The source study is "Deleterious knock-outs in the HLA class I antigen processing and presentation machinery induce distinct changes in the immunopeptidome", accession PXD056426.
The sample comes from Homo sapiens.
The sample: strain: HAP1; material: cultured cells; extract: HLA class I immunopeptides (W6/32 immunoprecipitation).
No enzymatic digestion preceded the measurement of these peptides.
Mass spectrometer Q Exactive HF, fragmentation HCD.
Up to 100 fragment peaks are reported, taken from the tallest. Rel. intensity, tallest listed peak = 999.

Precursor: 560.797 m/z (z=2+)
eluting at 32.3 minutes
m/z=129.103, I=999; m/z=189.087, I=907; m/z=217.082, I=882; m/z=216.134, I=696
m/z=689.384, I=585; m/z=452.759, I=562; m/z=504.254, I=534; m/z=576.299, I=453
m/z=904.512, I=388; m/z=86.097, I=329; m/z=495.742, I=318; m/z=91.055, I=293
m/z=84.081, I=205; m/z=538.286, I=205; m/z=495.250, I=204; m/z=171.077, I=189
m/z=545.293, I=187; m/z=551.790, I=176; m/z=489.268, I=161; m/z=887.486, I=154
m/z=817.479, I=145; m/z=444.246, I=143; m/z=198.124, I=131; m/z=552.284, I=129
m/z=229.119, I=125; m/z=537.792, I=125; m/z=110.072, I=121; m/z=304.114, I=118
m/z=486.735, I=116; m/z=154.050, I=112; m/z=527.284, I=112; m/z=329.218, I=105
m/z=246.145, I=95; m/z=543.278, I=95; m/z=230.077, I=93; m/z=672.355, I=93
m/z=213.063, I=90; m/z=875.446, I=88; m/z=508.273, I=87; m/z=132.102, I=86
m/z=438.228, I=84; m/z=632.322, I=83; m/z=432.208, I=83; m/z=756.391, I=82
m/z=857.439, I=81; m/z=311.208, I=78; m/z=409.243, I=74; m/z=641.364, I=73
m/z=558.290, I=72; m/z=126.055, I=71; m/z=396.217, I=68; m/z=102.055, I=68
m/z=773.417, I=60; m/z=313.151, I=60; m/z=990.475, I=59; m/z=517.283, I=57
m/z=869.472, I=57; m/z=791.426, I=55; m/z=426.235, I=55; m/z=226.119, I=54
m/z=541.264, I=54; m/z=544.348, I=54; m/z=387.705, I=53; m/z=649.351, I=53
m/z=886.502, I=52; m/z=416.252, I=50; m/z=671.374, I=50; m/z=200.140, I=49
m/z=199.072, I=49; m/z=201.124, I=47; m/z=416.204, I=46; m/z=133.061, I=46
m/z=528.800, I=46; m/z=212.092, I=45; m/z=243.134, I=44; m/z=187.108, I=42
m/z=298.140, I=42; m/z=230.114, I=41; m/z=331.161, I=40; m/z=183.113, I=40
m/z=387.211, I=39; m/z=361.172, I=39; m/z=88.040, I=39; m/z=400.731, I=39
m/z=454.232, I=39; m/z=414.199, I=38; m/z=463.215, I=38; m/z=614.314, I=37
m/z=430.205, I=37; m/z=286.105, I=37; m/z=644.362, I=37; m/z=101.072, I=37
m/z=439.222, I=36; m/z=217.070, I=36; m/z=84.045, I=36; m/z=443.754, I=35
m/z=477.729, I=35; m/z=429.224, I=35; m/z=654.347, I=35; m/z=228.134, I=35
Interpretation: SESKLSKDNL
Estimated confidence: 0.99
Modifications: none
Molecular formula: C46H81N13O19
Share of listed intensity explained: 66%
Bonds covered: 9 of 9
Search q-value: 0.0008
Organism: Homo sapiens
Observed mass: 1119.579 Da
Order not fixed by the main ion series: none
Interpreted peaks:
immonium E-H2O	84.045
immonium K-NH3	84.081
immonium L/I	86.097
immonium D	88.040
immonium E	102.055
y1	132.102
internal LS-H2O	183.113
a2	189.087
internal SK-H2O	198.124
b2-H2O	199.072
internal LS	201.124
internal SK	216.134
b2	217.082
y2-H2O	228.134
y2-NH3	229.119
internal DN	230.077
y2	246.145
b3-H2O	286.105
b3	304.114
internal SKL-H2O	311.208
internal SKD-H2O	313.151
internal SKL	329.218
internal SKD	331.161
y3	361.172
y7-NH3++	400.731
y7++	409.243
b4-H2O	414.199
internal SKLS	416.252
b8-H2O++	429.224
b4	432.208
b8++	438.228
y8-H2O++	443.754
y8-NH3++	444.246
y8++	452.759
b9-NH3++	486.735
y4	489.268
b9++	495.250
y9-H2O++	508.273
y9++	517.283
b5-H2O	527.284
b5	545.293
precursor-H2O++	551.790
precursor-NH3++	552.284
y5-H2O	558.290
y5	576.299
b6-H2O	614.314
b6	632.322
y6-H2O	671.374
y6-NH3	672.355
y6	689.384
y7	817.479
b8-H2O	857.439
b8	875.446
y8-H2O	886.502
y8-NH3	887.486
y8	904.512